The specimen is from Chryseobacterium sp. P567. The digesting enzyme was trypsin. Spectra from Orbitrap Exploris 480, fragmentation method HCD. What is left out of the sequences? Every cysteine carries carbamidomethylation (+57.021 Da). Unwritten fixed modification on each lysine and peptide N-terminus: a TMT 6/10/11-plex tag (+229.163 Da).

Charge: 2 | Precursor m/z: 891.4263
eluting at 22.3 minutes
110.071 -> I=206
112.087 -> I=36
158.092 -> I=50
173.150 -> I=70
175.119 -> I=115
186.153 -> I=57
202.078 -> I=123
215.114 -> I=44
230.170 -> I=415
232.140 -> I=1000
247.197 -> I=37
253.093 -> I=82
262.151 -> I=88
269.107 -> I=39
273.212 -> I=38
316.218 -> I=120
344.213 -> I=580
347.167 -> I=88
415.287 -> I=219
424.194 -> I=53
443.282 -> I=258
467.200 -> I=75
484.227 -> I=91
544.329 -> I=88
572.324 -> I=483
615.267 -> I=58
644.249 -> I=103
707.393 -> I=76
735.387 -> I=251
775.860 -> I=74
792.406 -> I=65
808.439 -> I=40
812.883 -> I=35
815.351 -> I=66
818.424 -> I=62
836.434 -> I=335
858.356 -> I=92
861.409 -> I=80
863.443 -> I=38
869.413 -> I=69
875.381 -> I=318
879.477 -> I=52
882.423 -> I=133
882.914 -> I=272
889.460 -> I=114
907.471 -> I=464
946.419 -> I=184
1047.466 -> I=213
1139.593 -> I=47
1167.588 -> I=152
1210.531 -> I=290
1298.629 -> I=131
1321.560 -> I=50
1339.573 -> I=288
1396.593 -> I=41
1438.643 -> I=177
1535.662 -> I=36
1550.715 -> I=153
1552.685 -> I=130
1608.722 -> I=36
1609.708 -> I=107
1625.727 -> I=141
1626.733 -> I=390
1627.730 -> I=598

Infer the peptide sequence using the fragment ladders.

Precursor (2+) at m/z 891.4263: neutral mass 1780.838 Da.

y-ion series, C-terminus onward, starting at 19.018 (water plus a proton):
y1 175.119: +156.101 = R
y2 232.140: +57.021 = G
y3 347.167: +115.027 = D
y4 484.227: +137.060 = H
y5 615.267: +131.040 = M
y7 875.381: +260.114 = possibly L/I + M(+15.99), or P + Y (order not shown)
y8 946.419: +71.038 = A
y9 1047.466: +101.047 = T
y10 1210.531: +163.065 = Y
y11 1339.573: +129.042 = E
y12 1438.643: +99.070 = V
MH+ minus the last y ion: 343.20 = N with the terminal +229.16

The b ladder begins at 1.007 (a proton) and is read from the N-terminus:
b1 344.213: +343.206 = N with the terminal +229.16
b2 443.282: +99.069 = V
b3 572.324: +129.042 = E
b4 735.387: +163.063 = Y
b5 836.434: +101.047 = T
b6 907.471: +71.037 = A
b8 1167.588: +260.117 = possibly L/I + M(+15.99), or P + Y (order not shown)
b9 1298.629: +131.041 = M
b11 1550.715: +252.086 = possibly D + H (order not shown)
(MH+ - H2O) less the final b ion: 213.12 = possibly G + R, or N + V (order not shown)

Together the steps give NVEYTA<260.117>MHDGR, with each open stretch written as its mass.

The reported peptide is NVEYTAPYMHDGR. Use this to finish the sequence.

PY accounts for the 260.117 gap (calc. 260.116).
The whole peptide comes to 1780.841 Da, against 1780.838 measured.

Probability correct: 99%
Assignments: 110.071 (imm H), 112.087 (imm R-NH3), 158.092 (y1-NH3), 175.119 (y1), 215.114 (y2-NH3), 230.170 (whole tag), 232.140 (y2), 253.093 (int(HD)), 269.107 (int(MH)), 316.218 (a1), 344.213 (b1), 347.167 (y3), 415.287 (a2), 443.282 (b2), 467.200 (y4-NH3), 484.227 (y4), 544.329 (a3), 572.324 (b3), 615.267 (y5), 644.249 (int(PYMHD)), 707.393 (a4), 735.387 (b4), 775.860 (b11++), 808.439 (a5), 818.424 (b5-H2O), 836.434 (b5), 858.356 (y7-NH3), 875.381 (y7), 879.477 (a6), 882.423 (p-H2O++), 882.914 (p-NH3++), 889.460 (b6-H2O), 907.471 (b6), 946.419 (y8), 1047.466 (y9), 1139.593 (a8), 1167.588 (b8), 1210.531 (y10), 1298.629 (b9), 1321.560 (y11-H2O), 1339.573 (y11), 1438.643 (y12), 1550.715 (b11)